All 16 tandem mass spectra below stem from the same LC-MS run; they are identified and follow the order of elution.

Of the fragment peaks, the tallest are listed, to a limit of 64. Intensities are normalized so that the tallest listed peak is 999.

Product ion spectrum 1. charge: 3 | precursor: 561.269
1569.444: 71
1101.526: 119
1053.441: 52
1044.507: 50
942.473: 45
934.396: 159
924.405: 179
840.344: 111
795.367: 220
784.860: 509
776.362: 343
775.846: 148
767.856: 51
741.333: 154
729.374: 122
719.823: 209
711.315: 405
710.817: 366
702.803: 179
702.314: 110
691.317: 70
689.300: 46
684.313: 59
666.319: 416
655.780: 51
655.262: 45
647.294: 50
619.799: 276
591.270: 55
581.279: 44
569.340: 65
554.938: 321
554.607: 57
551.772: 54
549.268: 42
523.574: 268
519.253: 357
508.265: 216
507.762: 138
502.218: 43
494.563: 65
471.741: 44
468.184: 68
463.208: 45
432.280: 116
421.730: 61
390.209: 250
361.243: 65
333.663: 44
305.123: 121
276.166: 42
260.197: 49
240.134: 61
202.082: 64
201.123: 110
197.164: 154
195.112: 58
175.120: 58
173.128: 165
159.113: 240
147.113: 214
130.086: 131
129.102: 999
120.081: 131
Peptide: ISNEHGSDIC[+57.0215]HATLK (almost certain)
Explained intensity: 43%
Backbone bonds with an ion: 13 of 14
Annotated peaks:
129.10: y1-H2O
784.86: y14^2
619.80: y11^2
523.57: y14^3
147.11: y1
702.80: b13-H2O^2
173.13: a2
741.33: y13^2
775.85: y14-H2O^2
130.09: y1-NH3
729.37: y6
1101.53: y10
432.28: y4
840.34: b8
201.12: b2
468.18: int(SNEH)
569.34: y5
361.24: y3
494.56: y13^3
421.73: y7^2
684.31: y12^2
1044.51: y9
260.20: y2
581.28: b5
276.17: y5-H2O^2

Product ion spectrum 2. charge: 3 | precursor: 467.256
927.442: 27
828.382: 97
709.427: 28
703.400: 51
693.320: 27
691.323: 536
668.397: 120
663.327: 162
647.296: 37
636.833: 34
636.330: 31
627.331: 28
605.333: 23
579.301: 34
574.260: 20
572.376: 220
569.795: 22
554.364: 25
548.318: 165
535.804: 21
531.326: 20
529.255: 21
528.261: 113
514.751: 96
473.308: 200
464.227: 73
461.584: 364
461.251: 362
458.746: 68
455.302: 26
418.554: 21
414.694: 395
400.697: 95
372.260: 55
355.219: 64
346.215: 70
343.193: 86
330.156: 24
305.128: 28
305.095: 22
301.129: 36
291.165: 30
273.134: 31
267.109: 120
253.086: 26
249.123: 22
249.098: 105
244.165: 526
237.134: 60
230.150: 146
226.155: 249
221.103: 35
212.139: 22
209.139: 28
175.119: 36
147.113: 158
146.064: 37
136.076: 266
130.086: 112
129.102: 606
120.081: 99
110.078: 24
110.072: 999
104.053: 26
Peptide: VM[+15.9949]SNHRSVTKPK (highly likely)
Explained intensity: 62%
Backbone bonds with an ion: 5 of 11
Annotated peaks:
110.07: immonium H
129.10: y1-H2O
244.17: y2
414.69: b7^2
461.58: parent-H2O^3 iso1
461.25: parent-H2O^3
226.16: y2-H2O
572.38: y5
473.31: y4
147.11: y1
230.15: int(TK)
130.09: y1-NH3
828.38: b7
514.75: b9^2
464.23: b8^2
372.26: y3
927.44: b8
104.05: immonium M
455.30: y4-H2O
554.36: y5-H2O
212.14: int(TK-H2O)
569.80: b10-H2O^2

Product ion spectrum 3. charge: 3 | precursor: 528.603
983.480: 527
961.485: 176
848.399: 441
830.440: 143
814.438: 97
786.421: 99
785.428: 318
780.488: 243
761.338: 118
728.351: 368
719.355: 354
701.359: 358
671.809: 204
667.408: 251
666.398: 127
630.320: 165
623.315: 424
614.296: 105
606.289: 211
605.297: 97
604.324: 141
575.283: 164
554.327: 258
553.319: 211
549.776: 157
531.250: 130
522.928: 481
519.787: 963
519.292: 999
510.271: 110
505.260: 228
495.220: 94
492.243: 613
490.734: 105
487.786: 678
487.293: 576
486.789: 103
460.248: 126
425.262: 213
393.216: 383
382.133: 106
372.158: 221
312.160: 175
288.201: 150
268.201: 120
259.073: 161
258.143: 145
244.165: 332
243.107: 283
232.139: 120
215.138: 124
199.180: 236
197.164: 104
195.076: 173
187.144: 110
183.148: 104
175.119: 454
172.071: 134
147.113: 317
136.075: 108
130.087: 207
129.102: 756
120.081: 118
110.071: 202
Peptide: KIDEHIEDVTQEK (almost certain)
Explained intensity: 33%
Backbone bonds with an ion: 10 of 12
Annotated peaks:
129.10: y1-H2O
522.93: parent-NH3^3
848.40: y7
623.32: b5
728.35: y12^2
719.36: y6
147.11: y1
505.26: y4
606.29: b5-NH3
130.09: y1-NH3
671.81: y11^2
110.07: immonium H
961.49: y8
312.16: b5^2
549.78: y9^2
258.14: y2-H2O
604.32: y5
382.13: int(DEH)
490.73: b8^2
614.30: y10^2
495.22: int(IDEH)

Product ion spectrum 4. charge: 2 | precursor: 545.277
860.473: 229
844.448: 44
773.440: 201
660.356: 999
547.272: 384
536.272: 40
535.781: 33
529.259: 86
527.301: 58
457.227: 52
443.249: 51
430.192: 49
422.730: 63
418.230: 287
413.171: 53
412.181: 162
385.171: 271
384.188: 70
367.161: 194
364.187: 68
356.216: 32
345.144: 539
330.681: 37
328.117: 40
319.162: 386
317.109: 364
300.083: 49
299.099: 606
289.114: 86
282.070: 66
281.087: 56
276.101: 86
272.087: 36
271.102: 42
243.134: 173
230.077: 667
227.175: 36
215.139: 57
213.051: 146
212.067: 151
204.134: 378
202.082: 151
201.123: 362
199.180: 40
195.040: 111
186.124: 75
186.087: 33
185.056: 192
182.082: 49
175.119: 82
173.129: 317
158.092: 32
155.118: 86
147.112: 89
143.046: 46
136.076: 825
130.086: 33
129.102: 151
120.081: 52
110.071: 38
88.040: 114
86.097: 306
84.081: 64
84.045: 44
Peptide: DNSIIEVDGK (almost certain)
Explained intensity: 70%
Backbone bonds with an ion: 8 of 9
Annotated peaks:
660.36: y6
230.08: b2
299.10: b3-H2O
319.16: y3
547.27: y5
204.13: y2
317.11: b3
201.12: int(SI)
173.13: int(SI-CO)
86.10: immonium L/I
418.23: y4
860.47: y8
773.44: y7
243.13: int(IE)
412.18: b4-H2O
129.10: y1-H2O
202.08: a2
212.07: b2-H2O
213.05: b2-NH3
88.04: a1
147.11: y1
529.26: y5-H2O
289.11: a3
186.12: y2-H2O
84.08: immonium K-NH3
215.14: int(IE-CO)
413.17: b4-NH3
457.23: int(IEVD)
443.25: int(SIIE)
300.08: b3-NH3
430.19: b4
84.05: immonium E-H2O
536.27: parent-H2O^2
199.18: int(II-CO)
330.68: y6^2
227.18: int(II)
130.09: y1-NH3
356.22: int(IIE)

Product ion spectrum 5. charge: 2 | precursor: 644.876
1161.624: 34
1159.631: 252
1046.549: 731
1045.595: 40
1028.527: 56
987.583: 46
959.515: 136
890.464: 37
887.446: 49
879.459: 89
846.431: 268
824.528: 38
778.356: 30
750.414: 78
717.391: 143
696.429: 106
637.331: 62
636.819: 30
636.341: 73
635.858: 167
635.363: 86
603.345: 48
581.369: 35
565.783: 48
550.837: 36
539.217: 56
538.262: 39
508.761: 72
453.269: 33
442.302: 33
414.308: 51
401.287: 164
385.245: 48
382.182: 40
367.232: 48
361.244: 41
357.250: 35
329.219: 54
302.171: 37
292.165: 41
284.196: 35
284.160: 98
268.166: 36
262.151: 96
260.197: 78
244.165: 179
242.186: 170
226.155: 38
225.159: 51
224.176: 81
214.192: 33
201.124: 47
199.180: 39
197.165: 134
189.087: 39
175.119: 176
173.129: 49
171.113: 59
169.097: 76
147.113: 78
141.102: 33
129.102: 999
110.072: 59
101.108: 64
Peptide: STLYKPIELPK (highly likely)
Explained intensity: 30%
Backbone bonds with an ion: 7 of 10
Annotated peaks:
129.10: y1-H2O
244.17: y2
696.43: y6
284.16: b3-H2O
147.11: y1
101.11: immonium K
987.58: y8
1045.60: b9
189.09: b2
226.16: y2-H2O
824.53: y7
302.17: b3
550.84: y9^2
581.37: y5-H2O
357.25: y3

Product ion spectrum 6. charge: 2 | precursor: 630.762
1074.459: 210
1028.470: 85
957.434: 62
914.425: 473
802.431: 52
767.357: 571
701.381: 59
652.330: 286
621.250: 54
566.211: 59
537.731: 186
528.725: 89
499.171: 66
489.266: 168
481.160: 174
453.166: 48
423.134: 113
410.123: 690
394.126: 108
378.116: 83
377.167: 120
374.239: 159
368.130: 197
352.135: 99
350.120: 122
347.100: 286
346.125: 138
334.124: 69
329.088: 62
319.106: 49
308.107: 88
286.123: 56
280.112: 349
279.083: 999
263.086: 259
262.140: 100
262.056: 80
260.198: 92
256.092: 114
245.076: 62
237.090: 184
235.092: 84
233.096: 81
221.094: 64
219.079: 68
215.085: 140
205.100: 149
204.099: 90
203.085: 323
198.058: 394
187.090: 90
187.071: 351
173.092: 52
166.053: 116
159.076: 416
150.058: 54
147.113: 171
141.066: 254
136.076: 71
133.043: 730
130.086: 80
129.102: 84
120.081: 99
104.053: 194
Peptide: GEC[+57.0215]FDYDNLK (almost certain)
Explained intensity: 42%
Backbone bonds with an ion: 8 of 9
Annotated peaks:
133.04: immonium C(cam)
767.36: y6
914.43: y7
159.08: a2
187.07: b2
347.10: b3
652.33: y5
1074.46: y8
537.73: y8^2
147.11: y1
489.27: y4
374.24: y3
423.13: int(C[+57.0215]FD)
394.13: int(DYD)
120.08: immonium F
260.20: y2
528.73: y8-H2O^2
129.10: y1-H2O
130.09: y1-NH3
136.08: immonium Y
329.09: b3-H2O
319.11: a3

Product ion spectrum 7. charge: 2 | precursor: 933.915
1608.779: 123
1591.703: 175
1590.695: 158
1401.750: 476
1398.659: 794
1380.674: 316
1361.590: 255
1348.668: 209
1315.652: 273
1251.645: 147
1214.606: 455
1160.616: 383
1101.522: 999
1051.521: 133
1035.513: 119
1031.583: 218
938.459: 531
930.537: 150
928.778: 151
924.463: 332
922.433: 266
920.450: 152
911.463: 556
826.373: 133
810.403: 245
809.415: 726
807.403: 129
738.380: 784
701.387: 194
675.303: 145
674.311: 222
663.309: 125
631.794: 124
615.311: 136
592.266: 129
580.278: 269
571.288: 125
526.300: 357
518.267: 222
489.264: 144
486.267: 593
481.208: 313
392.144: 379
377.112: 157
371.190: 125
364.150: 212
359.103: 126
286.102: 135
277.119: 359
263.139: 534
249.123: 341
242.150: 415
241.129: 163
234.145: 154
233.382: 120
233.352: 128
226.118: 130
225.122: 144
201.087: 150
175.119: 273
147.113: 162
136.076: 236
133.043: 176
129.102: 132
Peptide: FEDC[+57.0215]TLYEAPDHLEK (almost certain)
Explained intensity: 38%
Backbone bonds with an ion: 10 of 14
Annotated peaks:
1101.52: y9
738.38: y6
809.42: y7
938.46: y8
1214.61: y10
392.14: b3
277.12: b2
526.30: y4
249.12: a2
1315.65: y11
136.08: immonium Y
364.15: a3
133.04: immonium C(cam)
147.11: y1
377.11: int(DC[+57.0215]T)
920.45: y8-H2O
129.10: y1-H2O
359.10: int(DC[+57.0215]T-H2O)
Probably mixed in: TRLDETVQLYEQSQR, charge 2, m/z 933.47; its peaks: y1 175.12, b4 486.27, y4 518.27, b5 615.31, y8 1051.52, b11 1348.67, y11 1380.67, y13 1608.78

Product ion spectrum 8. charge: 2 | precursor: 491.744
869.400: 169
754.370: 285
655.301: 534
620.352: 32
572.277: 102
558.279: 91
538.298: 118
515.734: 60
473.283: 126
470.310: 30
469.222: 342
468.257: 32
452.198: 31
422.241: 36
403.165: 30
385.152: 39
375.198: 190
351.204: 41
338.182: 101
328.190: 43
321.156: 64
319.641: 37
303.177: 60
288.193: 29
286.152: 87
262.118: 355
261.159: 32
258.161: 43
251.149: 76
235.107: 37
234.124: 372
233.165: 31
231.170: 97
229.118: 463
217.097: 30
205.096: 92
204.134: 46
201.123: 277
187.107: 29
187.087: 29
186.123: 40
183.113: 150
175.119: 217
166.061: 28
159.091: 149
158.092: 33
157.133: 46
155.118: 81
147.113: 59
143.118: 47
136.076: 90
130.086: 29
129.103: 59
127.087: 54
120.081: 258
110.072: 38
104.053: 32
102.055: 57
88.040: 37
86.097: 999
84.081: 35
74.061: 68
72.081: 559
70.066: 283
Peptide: LDVWMYR (almost certain)
Explained intensity: 56%
Backbone bonds with an ion: 6 of 6
Annotated peaks:
86.10: immonium L/I
72.08: immonium V
655.30: y4
229.12: b2
469.22: y3
754.37: y5
201.12: a2
175.12: y1
869.40: y6
159.09: immonium W
338.18: y2
136.08: immonium Y
286.15: int(VW)
321.16: y2-NH3
258.16: int(VW-CO)
328.19: b3
88.04: immonium D
319.64: y4-NH3^2
158.09: y1-NH3
104.05: immonium M
452.20: y3-NH3

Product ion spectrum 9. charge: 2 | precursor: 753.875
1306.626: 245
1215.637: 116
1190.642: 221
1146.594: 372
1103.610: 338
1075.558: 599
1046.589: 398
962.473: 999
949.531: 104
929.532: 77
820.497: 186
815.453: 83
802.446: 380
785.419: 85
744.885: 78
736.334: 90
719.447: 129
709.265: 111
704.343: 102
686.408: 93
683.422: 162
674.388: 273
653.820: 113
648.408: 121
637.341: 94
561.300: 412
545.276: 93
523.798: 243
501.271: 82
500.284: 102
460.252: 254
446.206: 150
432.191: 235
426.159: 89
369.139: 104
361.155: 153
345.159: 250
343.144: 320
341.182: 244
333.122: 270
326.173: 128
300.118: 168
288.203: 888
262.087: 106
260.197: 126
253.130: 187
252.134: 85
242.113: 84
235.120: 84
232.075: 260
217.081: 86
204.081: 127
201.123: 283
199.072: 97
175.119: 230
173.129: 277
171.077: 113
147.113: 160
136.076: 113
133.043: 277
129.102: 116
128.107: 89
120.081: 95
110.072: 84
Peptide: VTC[+57.0215]ALC[+57.0215]QLTGDLR (almost certain)
Explained intensity: 60%
Backbone bonds with an ion: 11 of 12
Annotated peaks:
962.47: y8
288.20: y2
1075.56: y9
561.30: y5
802.45: y7
1146.59: y10
343.14: b3-H2O
201.12: b2
173.13: a2
133.04: immonium C(cam)
674.39: y6
333.12: int(TC[+57.0215]A)
232.08: int(C[+57.0215]A)
460.25: y4
345.16: int(C[+57.0215]AL)
1306.63: y11
432.19: b4
175.12: y1
361.16: b3
446.21: int(TC[+57.0215]AL)
204.08: int(C[+57.0215]A-CO)
653.82: y11^2
262.09: int(TC[+57.0215])
704.34: y12^2
545.28: b5
785.42: y7-NH3

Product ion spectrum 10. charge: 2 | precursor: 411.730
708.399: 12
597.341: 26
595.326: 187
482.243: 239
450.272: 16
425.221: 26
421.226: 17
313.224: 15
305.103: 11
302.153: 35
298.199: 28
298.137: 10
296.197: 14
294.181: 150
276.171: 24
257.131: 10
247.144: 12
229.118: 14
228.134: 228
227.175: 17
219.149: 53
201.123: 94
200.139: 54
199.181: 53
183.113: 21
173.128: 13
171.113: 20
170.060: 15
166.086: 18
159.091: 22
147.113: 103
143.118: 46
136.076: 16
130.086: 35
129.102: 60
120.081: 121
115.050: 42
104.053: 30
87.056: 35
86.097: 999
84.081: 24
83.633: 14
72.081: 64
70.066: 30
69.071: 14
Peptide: GGILGMFK (almost certain)
Explained intensity: 82%
Backbone bonds with an ion: 6 of 7
Annotated peaks:
86.10: immonium L/I
482.24: y4
228.13: b3
595.33: y5
294.18: y2
120.08: immonium F
147.11: y1
129.10: y1-H2O
200.14: a3
199.18: int(IL-CO)
143.12: int(GI-CO)
115.05: b2
87.06: a2
130.09: y1-NH3
302.15: int(LGM)
104.05: immonium M
425.22: y3
276.17: y2-H2O
84.08: immonium K-NH3
171.11: int(GI)
227.18: int(IL)

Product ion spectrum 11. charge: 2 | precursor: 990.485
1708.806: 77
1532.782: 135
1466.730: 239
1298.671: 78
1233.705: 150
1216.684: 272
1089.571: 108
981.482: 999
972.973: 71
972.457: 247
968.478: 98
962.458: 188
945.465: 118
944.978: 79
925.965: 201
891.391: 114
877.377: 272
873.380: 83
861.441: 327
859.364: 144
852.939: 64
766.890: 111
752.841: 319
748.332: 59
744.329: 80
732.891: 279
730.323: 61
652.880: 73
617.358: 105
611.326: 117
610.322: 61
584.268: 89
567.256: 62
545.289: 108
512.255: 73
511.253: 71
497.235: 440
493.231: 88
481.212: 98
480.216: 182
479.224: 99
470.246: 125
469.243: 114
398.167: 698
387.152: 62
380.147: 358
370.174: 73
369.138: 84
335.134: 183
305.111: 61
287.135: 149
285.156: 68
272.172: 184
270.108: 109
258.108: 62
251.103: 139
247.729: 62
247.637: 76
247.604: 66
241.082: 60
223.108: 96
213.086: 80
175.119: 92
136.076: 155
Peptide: EEQEC[+57.0215]APSFTFLLRPR (almost certain)
Explained intensity: 31%
Backbone bonds with an ion: 8 of 15
Annotated peaks:
981.48: parent-H2O^2
861.44: y14^2
732.89: y12^2
1216.68: y10-NH3
925.97: y15^2
272.17: y2
1233.71: y10
617.36: y10^2
175.12: y1
369.14: b3-H2O
1708.81: b14
652.88: y11^2
852.94: y14-NH3^2
387.15: b3
241.08: b2-H2O

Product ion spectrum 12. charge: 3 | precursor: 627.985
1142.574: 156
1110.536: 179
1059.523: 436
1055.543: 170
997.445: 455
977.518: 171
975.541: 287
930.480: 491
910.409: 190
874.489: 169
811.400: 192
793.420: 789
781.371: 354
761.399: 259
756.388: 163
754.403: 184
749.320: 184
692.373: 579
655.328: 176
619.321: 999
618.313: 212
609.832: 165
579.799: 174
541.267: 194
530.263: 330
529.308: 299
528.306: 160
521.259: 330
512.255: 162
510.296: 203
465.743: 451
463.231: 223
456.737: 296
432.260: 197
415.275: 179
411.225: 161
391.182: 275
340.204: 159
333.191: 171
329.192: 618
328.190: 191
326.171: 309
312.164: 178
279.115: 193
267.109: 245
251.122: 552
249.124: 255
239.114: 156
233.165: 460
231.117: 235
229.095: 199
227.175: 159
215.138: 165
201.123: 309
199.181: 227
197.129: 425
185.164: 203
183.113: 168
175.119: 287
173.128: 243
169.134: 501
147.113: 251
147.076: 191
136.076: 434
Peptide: ILTDETVLSEYNIDEK (almost certain)
Explained intensity: 17%
Backbone bonds with an ion: 8 of 15
Annotated peaks:
997.45: y8
136.08: immonium Y
781.37: y6
391.18: y3
147.11: y1
199.18: a2
618.31: y5
910.41: y7
754.40: b7-H2O
1110.54: y9
655.33: b6-H2O
227.18: b2

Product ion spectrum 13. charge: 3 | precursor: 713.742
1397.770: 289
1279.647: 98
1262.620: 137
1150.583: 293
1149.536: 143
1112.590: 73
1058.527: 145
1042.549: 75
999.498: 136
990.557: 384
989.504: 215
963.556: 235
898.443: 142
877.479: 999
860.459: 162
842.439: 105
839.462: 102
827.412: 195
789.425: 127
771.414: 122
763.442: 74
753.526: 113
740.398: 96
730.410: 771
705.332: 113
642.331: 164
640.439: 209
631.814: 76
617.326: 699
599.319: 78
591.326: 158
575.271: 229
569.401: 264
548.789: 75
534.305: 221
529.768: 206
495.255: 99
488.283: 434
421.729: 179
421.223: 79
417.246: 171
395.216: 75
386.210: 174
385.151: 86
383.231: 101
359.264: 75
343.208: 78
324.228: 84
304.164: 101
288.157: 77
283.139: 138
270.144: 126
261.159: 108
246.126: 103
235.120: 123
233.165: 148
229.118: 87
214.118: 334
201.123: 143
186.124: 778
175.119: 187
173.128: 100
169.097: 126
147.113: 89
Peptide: NVSISIKPDSVDMLAPILVK (highly likely)
Explained intensity: 24%
Backbone bonds with an ion: 8 of 19
Annotated peaks:
186.12: a2
214.12: b2
1397.77: y13
569.40: y5
963.56: y18^2
640.44: y6
283.14: b3-H2O
270.14: int(SIS-H2O)
753.53: y7
147.11: y1
324.23: int(PIL)
288.16: int(SIS)
359.26: y3
763.44: y14^2

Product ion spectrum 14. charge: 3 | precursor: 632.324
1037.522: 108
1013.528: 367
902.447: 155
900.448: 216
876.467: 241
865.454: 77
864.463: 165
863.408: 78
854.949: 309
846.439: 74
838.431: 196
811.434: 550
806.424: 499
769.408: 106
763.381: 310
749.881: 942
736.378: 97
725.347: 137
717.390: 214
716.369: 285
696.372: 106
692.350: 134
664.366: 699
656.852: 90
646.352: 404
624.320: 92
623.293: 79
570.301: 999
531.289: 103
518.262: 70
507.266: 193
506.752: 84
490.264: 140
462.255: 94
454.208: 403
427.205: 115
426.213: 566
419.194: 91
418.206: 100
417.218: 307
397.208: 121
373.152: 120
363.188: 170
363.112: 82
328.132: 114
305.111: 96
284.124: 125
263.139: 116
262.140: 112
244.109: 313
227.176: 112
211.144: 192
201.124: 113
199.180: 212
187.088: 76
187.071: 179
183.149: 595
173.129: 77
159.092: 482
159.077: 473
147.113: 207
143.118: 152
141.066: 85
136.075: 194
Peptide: DAPLGEWLHLATEVTDK (almost certain)
Explained intensity: 44%
Backbone bonds with an ion: 12 of 16
Annotated peaks:
570.30: y15^3
749.88: y13^2
806.42: y14^2
159.09: immonium W
159.08: a2
1013.53: y9
763.38: y7
854.95: y15^2
876.47: y8
147.11: y1
507.27: y9^2
187.07: b2
363.19: y3
692.35: y6
284.12: b3
397.21: b4
373.15: int(GEW)
262.14: y2
696.37: int(PLGEWL)
462.26: y4
656.85: y11^2
846.44: y15-NH3^2

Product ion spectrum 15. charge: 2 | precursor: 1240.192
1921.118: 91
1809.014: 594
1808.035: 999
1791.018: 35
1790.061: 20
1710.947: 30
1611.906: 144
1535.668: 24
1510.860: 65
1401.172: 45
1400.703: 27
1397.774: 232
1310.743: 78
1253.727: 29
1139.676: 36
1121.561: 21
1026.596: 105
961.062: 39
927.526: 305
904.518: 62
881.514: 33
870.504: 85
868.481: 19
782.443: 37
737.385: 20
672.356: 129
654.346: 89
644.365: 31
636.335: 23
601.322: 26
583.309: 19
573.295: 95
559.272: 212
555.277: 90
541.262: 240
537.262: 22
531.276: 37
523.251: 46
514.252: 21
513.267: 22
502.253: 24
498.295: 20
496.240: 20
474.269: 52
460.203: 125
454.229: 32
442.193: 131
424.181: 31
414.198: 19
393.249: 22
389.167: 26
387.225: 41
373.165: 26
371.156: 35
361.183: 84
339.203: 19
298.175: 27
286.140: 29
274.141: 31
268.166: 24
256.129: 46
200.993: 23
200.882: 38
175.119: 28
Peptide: VADSSVIPVTISGNLVGPSIVIGER (almost certain)
Explained intensity: 70%
Backbone bonds with an ion: 16 of 24
Annotated peaks:
1808.04: y18
927.53: y9
541.26: b6-H2O
1397.77: y14
559.27: b6
1611.91: y16
442.19: b5-H2O
672.36: b7
460.20: b5
1026.60: y10
1921.12: y19
654.35: b7-H2O
870.50: y8
361.18: y3
1310.74: y13
1510.86: y15
904.52: y18^2
474.27: y4
256.13: int(SSV-H2O)
387.23: int(SSVI)
961.06: y19^2
531.28: a6
1139.68: y11
644.37: a7
274.14: int(SSV)
1253.73: y12
286.14: b3
175.12: y1
298.18: int(PVT)
389.17: int(DSSV)
498.30: int(PVTIS)
868.48: b9

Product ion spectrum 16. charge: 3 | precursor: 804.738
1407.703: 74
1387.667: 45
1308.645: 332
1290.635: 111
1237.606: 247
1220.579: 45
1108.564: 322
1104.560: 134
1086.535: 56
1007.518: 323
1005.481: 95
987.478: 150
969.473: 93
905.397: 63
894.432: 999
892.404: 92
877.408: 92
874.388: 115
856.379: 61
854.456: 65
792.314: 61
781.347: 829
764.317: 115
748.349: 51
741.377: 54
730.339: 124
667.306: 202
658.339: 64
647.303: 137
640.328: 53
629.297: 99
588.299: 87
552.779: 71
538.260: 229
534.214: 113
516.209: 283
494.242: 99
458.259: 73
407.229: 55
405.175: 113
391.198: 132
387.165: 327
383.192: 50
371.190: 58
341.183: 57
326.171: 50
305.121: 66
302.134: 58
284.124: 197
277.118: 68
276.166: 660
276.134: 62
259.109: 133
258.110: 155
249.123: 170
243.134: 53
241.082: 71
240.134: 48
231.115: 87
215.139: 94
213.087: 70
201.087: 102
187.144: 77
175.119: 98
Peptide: EFQELTGSLVAETLLNEFDTR (almost certain)
Explained intensity: 85%
Backbone bonds with an ion: 18 of 20
Annotated peaks:
894.43: y7
781.35: y6
276.17: y2
1308.65: y11
387.17: b3-H2O
1007.52: y8
1108.56: y9
516.21: b4-H2O
1237.61: y10
538.26: y4
667.31: y5
284.12: int(AET-H2O)
249.12: a2
258.11: int(QE)
987.48: b9-H2O
647.30: b5
1104.56: b10
259.11: b2-H2O
391.20: y3
730.34: b6-H2O
764.32: y6-NH3
874.39: b8-H2O
534.21: b4
405.18: b3
1290.64: y11-H2O
201.09: int(AE)
629.30: b5-H2O
175.12: y1
1005.48: b9
215.14: int(LT)
892.40: b8
877.41: y7-NH3
187.14: int(LT-CO)
1407.70: y12
277.12: b2
276.13: int(FQ)
371.19: int(QEL)
302.13: int(AET)
1086.54: b10-H2O
243.13: int(EL)
748.35: b6
1387.67: b13-H2O
1220.58: y10-NH3

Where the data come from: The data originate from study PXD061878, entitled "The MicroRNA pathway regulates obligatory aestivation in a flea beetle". Derived from Psylliodes chrysocephalus. Sample details: material: whole body, adult females (pool of 4). Protease used: trypsin. Acquisition details: instrument Q Exactive, fragmentation HCD.